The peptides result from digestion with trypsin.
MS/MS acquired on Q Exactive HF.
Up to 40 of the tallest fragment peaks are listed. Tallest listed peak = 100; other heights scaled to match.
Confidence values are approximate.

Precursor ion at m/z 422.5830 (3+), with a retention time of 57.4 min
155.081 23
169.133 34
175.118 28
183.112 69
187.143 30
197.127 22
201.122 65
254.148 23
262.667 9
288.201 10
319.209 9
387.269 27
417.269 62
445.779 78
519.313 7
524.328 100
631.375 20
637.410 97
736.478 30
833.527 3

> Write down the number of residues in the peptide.
The peptide has 11 residues.

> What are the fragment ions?
175.118: y1 +R, 288.201: y2 +I, 387.269: y3 +V, 524.328: y4 +H, 262.667: y4^2, 637.410: y5 +L, 319.209: y5^2, 736.478: y6 +V, 833.527: y7 +P, 417.269: y7^2, 445.779: y8^2 +G, 519.313: y9^2 +F, 201.122: a2, 155.081: GP internal, 169.133: PV-CO internal, 197.127: PV internal, 254.148: GPV internal

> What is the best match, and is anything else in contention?
EVFGPVLHVIR (99%)

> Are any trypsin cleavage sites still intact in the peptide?
None were missed.

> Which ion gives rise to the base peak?
Ion: y4. m/z: 524.328. Corresponds to the last 4 residues (HVIR), charge 1+.

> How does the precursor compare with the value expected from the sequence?
m/z (calc) = 422.5837; error = -1.6 ppm.